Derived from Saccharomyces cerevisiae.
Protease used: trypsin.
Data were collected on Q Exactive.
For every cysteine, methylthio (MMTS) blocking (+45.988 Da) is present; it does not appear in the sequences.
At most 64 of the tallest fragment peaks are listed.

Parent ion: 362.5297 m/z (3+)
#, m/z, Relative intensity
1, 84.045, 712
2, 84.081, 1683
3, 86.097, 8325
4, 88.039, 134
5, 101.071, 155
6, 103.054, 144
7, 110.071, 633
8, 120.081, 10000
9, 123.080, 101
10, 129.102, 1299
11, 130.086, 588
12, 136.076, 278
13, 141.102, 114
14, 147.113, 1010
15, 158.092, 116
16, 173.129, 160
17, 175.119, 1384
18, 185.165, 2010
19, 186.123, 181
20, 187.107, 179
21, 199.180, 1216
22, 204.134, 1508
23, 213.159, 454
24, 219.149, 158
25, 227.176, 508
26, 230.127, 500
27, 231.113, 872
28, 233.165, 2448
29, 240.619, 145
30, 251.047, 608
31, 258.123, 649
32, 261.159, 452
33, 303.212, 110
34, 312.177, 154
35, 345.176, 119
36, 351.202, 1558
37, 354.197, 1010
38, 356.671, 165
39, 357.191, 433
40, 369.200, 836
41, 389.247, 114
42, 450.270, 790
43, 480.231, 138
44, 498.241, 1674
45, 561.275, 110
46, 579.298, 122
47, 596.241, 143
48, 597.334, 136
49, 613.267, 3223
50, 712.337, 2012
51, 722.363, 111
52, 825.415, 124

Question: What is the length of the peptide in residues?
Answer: The peptide is 9 residues long.

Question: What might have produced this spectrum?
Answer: FLIVDEGHR [0.99]

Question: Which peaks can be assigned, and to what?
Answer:
84.045: Imm-E-H2O
86.097: Imm-L/I
88.039: Imm-D
110.071: Imm-H
120.081: Imm-F
158.092: y1-NH3
175.119: y1
185.165: internal IV-CO
199.180: internal LI-CO
213.159: internal IV
227.176: internal LI
233.165: a2
240.619: y4-H2O²⁺
261.159: b2
312.177: y2
356.671: y6²⁺
369.200: y3
480.231: y4-H2O
498.241: y4
596.241: y5-NH3
613.267: y5
712.337: y6
825.415: y7

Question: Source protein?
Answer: Uncharacterized ATP-dependent helicase IRC5 (IRC5, P43610), residues 348 to 356.

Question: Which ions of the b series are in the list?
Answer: b2.

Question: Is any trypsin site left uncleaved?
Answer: No.

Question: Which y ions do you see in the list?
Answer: y1, y2, y3, y4, y5, y6 and y7.